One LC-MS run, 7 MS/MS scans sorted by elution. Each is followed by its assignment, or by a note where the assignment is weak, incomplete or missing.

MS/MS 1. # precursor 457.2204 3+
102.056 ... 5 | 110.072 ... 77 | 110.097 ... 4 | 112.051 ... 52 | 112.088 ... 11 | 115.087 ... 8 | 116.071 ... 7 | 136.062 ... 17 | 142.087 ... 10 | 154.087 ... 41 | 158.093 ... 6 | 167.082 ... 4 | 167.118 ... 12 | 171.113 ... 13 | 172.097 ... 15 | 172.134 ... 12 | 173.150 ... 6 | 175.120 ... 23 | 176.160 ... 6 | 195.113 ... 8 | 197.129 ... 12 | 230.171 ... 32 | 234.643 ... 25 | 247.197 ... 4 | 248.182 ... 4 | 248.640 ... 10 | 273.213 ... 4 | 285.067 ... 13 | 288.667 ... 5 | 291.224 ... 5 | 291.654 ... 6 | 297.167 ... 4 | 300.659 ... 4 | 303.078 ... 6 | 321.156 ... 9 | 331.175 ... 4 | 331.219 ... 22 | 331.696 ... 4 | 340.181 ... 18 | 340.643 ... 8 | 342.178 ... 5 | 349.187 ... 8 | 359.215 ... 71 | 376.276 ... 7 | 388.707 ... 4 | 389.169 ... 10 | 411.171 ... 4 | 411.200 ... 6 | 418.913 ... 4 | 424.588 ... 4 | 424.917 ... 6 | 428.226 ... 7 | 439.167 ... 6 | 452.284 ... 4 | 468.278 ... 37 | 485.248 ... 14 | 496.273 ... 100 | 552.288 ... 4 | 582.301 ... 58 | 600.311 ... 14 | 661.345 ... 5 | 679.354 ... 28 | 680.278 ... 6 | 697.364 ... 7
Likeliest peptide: [TMT6plex]-EHPPPGS[Phospho]PSR (65%); else [TMT6plex]-EHPPPGSPS[Phospho]R (30%)
The doubt is over which residue is modified.
Peak assignments for the first candidate: 102.056 -> E immonium; 110.072 -> H immonium; 112.088 -> R-NH3 immonium; 158.093 -> y_1-NH3; 167.118 -> PP-CO internal; 175.120 -> y_1; 195.113 -> PP internal; 230.171 -> whole tag; 248.640 -> b_2²⁺; 291.654 -> y_6-H3PO4²⁺; 297.167 -> b_3²⁺; 331.219 -> a_1; 340.181 -> y_7-H3PO4²⁺; 340.643 -> y_6²⁺; 342.178 -> y_3-NH3; 349.187 -> PPPG internal; 359.215 -> b_1; 388.707 -> y_8-H3PO4²⁺; 389.169 -> y_7²⁺; 428.226 -> y_4-H3PO4; 468.278 -> a_2; 485.248 -> y_5-H3PO4; 496.273 -> b_2; 582.301 -> y_6-H3PO4; 679.354 -> y_7-H3PO4; 680.278 -> y_6

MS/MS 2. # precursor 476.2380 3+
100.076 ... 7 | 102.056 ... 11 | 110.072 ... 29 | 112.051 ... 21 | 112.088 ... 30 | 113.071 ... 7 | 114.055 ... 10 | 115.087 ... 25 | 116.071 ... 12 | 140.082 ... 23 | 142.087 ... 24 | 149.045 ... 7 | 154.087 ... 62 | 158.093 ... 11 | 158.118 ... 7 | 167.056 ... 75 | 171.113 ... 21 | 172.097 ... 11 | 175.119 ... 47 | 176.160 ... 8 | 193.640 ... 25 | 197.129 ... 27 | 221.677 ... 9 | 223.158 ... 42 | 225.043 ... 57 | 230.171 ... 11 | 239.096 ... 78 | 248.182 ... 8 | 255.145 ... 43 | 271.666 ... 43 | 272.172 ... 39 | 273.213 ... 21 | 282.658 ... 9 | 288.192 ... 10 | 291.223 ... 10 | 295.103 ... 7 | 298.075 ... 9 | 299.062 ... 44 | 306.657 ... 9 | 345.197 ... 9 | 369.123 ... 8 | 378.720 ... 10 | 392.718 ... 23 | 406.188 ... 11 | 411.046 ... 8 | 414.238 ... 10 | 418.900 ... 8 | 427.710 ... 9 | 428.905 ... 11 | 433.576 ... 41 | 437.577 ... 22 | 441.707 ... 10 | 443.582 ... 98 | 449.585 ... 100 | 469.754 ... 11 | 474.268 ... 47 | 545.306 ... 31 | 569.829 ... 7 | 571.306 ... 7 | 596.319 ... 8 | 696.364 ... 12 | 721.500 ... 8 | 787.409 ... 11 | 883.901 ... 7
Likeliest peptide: [TMT6plex]-RSS[Phospho]GGGAATTPR (75%); else [TMT6plex]-RS[Phospho]SGGGAATTPR (25%)
The doubt is over which residue is modified.
Peak assignments for the first candidate: 112.088 -> R-NH3 immonium; 158.093 -> y_1-NH3; 175.119 -> y_1; 193.640 -> b_1²⁺; 230.171 -> whole tag; 255.145 -> y_2-NH3; 271.666 -> b_3-H3PO4²⁺; 272.172 -> y_2; 392.718 -> b_7-H3PO4²⁺; 406.188 -> b_6²⁺; 441.707 -> b_7²⁺; 443.582 -> p-H3PO4³⁺; 474.268 -> y_4; 545.306 -> y_5; 787.409 -> y_9

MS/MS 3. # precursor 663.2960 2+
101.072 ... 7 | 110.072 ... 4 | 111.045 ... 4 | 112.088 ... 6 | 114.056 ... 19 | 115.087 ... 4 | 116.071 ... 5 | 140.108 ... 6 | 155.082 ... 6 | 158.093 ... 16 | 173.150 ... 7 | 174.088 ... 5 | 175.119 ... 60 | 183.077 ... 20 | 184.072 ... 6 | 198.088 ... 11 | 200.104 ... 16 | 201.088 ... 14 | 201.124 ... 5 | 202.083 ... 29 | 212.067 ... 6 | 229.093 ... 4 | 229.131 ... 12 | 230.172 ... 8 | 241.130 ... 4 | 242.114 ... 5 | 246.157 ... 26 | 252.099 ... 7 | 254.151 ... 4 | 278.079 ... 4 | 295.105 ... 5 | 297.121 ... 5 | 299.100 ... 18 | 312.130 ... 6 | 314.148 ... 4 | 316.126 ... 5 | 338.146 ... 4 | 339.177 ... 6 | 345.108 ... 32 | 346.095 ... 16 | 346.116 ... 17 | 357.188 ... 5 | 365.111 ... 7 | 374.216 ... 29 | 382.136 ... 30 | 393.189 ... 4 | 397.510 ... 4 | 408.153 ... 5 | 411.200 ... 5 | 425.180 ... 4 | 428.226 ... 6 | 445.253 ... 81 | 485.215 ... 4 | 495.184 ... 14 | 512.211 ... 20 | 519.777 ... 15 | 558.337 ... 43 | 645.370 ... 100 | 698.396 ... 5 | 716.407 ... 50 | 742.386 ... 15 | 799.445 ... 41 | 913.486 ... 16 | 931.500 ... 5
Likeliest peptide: [Acetyl]-ASNNT[Phospho]ASIAQAR (98%)
Molecular formula: C49H85N18O23P; Order not fixed by the main ion series: N3-T5
Peak assignments: 101.072 -> Q immonium; 112.088 -> R-NH3 immonium; 114.056 -> b_1; 158.093 -> y_1-NH3; 174.088 -> SN-CO internal; 175.119 -> y_1; 183.077 -> b_2-H2O; 184.072 -> SN-H2O internal; 200.104 -> AQ internal; 201.088 -> b_2; 201.124 -> SI internal; 202.083 -> SN internal; 229.093 -> NN internal; 229.131 -> y_2-NH3; 246.157 -> y_2; 297.121 -> b_3-H2O; 316.126 -> SNN internal; 357.188 -> y_3-NH3; 374.216 -> y_3; 428.226 -> y_4-NH3; 445.253 -> y_4; 512.211 -> b_5-H3PO4; 558.337 -> y_5; 645.370 -> y_6; 698.396 -> y_7-H2O; 716.407 -> y_7; 799.445 -> y_8-H3PO4; 913.486 -> y_9-H3PO4

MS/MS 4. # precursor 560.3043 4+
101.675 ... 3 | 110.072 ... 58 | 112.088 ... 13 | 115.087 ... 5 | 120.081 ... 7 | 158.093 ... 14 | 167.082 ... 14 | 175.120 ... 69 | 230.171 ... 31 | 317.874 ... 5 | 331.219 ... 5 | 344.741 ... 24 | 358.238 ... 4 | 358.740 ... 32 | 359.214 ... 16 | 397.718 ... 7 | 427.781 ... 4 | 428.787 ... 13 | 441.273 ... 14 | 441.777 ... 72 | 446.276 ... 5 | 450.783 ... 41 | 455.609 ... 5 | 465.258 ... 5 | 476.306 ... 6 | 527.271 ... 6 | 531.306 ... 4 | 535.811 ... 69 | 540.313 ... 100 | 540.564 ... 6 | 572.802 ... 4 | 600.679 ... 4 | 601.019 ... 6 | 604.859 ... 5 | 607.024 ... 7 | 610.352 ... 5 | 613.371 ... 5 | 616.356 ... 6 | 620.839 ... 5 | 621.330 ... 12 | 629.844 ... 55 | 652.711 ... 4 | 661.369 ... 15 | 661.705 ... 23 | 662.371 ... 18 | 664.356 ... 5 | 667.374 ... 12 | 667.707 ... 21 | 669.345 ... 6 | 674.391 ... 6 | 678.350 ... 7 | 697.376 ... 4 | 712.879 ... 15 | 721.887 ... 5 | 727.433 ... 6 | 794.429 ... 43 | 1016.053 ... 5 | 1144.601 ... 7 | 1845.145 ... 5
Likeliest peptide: [TMT6plex]-EK[TMT6plex]PS[Phospho]PPGGRPGLSQHR (99%)
Molecular formula: C88[13C]8H159N28[15N]2O29P; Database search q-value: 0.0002; Order not fixed by the main ion series: P3-S4, P5-R9, G11-L12, S13-H15
Peak assignments: 110.072 -> H immonium; 112.088 -> R-NH3 immonium; 158.093 -> y_1-NH3; 175.120 -> y_1; 230.171 -> whole tag; 331.219 -> a_1; 358.740 -> b_2²⁺; 359.214 -> b_1; 397.718 -> y_7²⁺; 441.777 -> b_4-H3PO4²⁺; 465.258 -> PPGGR internal; 527.271 -> y_4; 535.811 -> p-H3PO4⁴⁺; 572.802 -> y_11-NH3²⁺; 620.839 -> y_12-H2O²⁺; 621.330 -> y_12-NH3²⁺; 629.844 -> y_12²⁺; 664.356 -> y_13-H3PO4²⁺; 697.376 -> y_6; 712.879 -> y_14-H3PO4²⁺; 794.429 -> y_7; 1144.601 -> y_11-NH3

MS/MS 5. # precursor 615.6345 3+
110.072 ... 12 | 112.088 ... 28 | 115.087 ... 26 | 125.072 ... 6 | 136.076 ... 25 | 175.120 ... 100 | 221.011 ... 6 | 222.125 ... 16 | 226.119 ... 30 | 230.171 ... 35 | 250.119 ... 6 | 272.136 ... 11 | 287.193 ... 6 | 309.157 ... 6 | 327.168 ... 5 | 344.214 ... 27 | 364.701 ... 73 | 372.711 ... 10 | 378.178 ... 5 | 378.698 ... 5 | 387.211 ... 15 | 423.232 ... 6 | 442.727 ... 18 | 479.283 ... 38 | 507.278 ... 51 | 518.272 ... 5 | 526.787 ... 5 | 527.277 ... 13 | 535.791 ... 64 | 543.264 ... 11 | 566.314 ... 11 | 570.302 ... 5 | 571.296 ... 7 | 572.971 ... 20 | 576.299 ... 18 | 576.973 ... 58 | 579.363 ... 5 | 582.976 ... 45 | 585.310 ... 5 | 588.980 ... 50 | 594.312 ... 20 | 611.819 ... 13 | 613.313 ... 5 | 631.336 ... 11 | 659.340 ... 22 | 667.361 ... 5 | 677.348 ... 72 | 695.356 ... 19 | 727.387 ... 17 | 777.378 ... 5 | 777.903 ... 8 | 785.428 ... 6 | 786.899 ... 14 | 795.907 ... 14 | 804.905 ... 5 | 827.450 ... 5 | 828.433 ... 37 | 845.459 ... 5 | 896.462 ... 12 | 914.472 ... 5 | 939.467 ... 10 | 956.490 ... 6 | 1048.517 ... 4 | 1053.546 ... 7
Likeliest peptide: [TMT6plex]-GGYST[Phospho]PQTLANRDR (98%)
Molecular formula: C71[13C]4H123N23[15N]O28P; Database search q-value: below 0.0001; Order not fixed by the main ion series: P6-Q7, A10-D13
Peak assignments: 112.088 -> R-NH3 immonium; 136.076 -> Y immonium; 175.120 -> y_1; 226.119 -> PQ internal; 230.171 -> whole tag; 272.136 -> y_2-H2O; 287.193 -> b_1; 309.157 -> PQT-H2O internal; 327.168 -> PQT internal; 344.214 -> b_2; 372.711 -> y_6²⁺; 423.232 -> y_7²⁺; 479.283 -> a_3; 507.278 -> b_3; 526.787 -> y_9-H2O²⁺; 527.277 -> y_9-NH3²⁺; 535.791 -> y_9²⁺; 543.264 -> y_4-NH3; 566.314 -> a_4; 576.299 -> b_4-H2O; 582.976 -> p-H3PO4³⁺; 594.312 -> b_4; 613.313 -> y_5-H2O; 631.336 -> y_5; 677.348 -> b_5-H3PO4; 727.387 -> y_6-NH3; 786.899 -> b_13-H3PO4²⁺; 827.450 -> y_7-H2O; 828.433 -> y_7-NH3; 845.459 -> y_7; 956.490 -> y_8-NH3; 1053.546 -> y_9-NH3

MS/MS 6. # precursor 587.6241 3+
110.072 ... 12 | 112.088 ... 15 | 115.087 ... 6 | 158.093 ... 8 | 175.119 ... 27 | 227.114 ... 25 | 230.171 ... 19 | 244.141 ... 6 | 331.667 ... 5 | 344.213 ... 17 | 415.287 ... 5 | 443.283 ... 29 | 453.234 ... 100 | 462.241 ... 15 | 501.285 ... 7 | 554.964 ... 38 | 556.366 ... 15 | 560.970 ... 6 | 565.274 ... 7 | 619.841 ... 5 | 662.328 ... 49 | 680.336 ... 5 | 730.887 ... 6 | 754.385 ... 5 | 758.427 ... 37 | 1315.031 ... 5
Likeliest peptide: [TMT6plex]-NVLSDSRPASYS[Phospho]R (50%); else [TMT6plex]-NVLSDSRPAS[Phospho]YSR (45%)
The doubt is over which residue is modified.
Peak assignments for the first candidate: 112.088 -> R-NH3 immonium; 158.093 -> y_1-NH3; 175.119 -> y_1; 230.171 -> whole tag; 244.141 -> y_2-H3PO4; 331.667 -> y_6-H3PO4²⁺; 344.213 -> b_1; 415.287 -> a_2; 443.283 -> b_2; 453.234 -> y_8-H3PO4²⁺; 501.285 -> b_7²⁺; 554.964 -> p-H3PO4³⁺; 556.366 -> b_3; 565.274 -> y_5-H3PO4; 619.841 -> b_10-H2O²⁺; 662.328 -> y_6-H3PO4; 758.427 -> b_5

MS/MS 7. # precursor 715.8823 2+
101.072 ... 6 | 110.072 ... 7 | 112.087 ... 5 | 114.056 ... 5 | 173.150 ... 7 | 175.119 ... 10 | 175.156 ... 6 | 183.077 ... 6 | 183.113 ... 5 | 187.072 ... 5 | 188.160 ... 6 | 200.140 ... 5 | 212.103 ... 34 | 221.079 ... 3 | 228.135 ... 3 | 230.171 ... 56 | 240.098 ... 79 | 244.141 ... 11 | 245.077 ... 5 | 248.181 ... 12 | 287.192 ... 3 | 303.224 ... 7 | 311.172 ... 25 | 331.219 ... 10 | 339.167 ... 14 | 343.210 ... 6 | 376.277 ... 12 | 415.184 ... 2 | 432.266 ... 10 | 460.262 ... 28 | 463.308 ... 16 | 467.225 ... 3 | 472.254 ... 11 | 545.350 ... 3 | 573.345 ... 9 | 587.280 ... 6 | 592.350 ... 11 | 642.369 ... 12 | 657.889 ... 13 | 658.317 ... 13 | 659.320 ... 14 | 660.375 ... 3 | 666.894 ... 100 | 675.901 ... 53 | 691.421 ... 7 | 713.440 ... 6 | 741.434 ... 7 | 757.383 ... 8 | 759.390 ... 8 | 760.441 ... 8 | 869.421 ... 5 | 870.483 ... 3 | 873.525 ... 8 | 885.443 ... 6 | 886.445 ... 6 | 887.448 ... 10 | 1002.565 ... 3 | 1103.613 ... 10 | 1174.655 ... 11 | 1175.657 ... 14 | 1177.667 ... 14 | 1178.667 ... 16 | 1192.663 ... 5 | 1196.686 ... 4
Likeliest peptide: [TMT6plex]-TEIS[Phospho]VESK[TMT6plex] (99%)
Molecular formula: C53[13C]8H106N11[15N]2O23P; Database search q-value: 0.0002; Order not fixed by the main ion series: none
Peak assignments: 230.171 -> whole tag; 303.224 -> a_1; 331.219 -> b_1; 376.277 -> y_1; 432.266 -> a_2; 460.262 -> b_2; 463.308 -> y_2; 545.350 -> a_3; 573.345 -> b_3; 592.350 -> y_3; 642.369 -> b_4-H3PO4; 666.894 -> p-H3PO4²⁺; 691.421 -> y_4; 741.434 -> b_5-H3PO4; 760.441 -> y_5-H3PO4; 870.483 -> b_6-H3PO4; 873.525 -> y_6-H3PO4; 1002.565 -> y_7-H3PO4

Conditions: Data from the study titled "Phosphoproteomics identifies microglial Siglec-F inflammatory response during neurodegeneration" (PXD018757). Biological source: Mus musculus. Sample details: method: TMT labelled, phosphopeptide enrichment, LC-MS/MS. Protease: trypsin. Precursors were fragmented using HCD.